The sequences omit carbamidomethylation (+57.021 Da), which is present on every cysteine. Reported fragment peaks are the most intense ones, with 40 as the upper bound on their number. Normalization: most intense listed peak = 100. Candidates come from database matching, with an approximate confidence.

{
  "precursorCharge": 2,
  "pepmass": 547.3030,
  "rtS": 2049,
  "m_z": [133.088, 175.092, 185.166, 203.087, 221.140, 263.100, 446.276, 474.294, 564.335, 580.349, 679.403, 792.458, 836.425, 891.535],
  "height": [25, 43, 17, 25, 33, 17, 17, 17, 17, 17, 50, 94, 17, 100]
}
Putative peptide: AMVLDYILR - strong, 85%; else something unlisted - very weak, 15%
Theoretical neutral mass: 1092.6002 Da | Share of listed intensity explained: 57% | Order not fixed by the main ion series: A1-M2, L4-R9
Assignments: 175.092 (a2+), 203.087 (b2+), 446.276 (y7++), 792.458 (y6+), 891.535 (y7+)

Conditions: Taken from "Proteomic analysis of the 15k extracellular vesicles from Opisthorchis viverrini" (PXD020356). This one is from Opisthorchis viverrini. Experimental condition: material: extracellular vesicles pelleting at 15,000 g (microvesicles); extract: EV cargo (luminal) proteins. The digestion used trypsin. MS used: TripleTOF 6600.